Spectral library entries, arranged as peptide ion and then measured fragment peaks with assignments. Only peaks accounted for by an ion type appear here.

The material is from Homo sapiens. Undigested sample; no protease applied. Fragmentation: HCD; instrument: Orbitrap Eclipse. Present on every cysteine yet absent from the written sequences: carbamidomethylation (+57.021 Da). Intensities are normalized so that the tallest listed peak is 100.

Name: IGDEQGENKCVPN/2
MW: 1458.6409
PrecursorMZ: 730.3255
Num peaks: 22
133.059 4 y1
171.114 3 b2
213.086 13 y2-NH3
230.113 100 y2
240.095 3 int. EQ-H2O
243.144 2 int. NK
245.078 3 int. DE
258.107 3 int. EQ
286.138 6 b3
329.179 3 y3
387.186 2 a4
397.172 2 b4-H2O
415.184 4 b4
421.687 2 y7-H2O++
422.186 2 y7-NH3++
502.239 2 int. NKCV
843.367 4 y7-NH3
917.407 5 y8
971.458 3 b9
1114.451 3 b10-NH3
1131.474 8 b10
1230.552 27 b11
Confidence in the match: firm, 99%